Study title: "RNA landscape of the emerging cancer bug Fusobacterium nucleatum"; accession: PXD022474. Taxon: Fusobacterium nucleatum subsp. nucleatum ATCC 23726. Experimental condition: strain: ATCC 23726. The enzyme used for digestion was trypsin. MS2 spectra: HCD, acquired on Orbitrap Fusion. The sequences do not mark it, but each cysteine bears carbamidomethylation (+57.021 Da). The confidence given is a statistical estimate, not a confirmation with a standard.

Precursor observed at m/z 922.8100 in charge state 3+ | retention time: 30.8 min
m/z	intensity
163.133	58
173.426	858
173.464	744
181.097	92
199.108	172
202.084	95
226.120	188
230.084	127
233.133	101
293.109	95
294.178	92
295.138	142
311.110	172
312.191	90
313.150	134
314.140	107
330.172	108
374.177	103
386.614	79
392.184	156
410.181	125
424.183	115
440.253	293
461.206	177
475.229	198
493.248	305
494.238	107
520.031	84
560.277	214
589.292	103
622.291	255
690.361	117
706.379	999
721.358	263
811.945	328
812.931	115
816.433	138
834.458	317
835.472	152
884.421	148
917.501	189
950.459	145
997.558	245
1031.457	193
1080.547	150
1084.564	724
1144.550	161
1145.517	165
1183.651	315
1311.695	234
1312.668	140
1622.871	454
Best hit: SNKYEVYM[Oxidation]LPTLQVSYKPTDFVK
Confidence in the match: confident
Mods: oxidation on M8 | Chemical formula: C128H196N28O38S | Error: +3.5 ppm | Intensity explained: 62% | Cleavages seen: 14 of 22 | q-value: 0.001 | Protein: Major outer membrane protein (HMPREF0397_1003, D5RCR8) | Neutral mass: 2765.408 Da
Labelled peaks:
mz,ion
706.379,y6
834.458,y7
997.558,y8
1084.564,y9
1183.651,y10
1311.695,y11
1622.871,y14
811.945,y14^2
202.084,b2
330.172,b3
493.248,b4
622.291,b5
721.358,b6
884.421,b7
1031.457,b8
1144.550,b9
313.150,b3-NH3
475.229,b4-H2O
1080.547,b9-CH4SO
181.097,int(PT-H2O)
199.108,int(PT)
311.110,int(YM[Oxidation])
374.177,int(YEV-H2O)
392.184,int(YEV)
440.253,int(PTLQ)
461.206,int(PTDF)
560.277,int(PTDFV)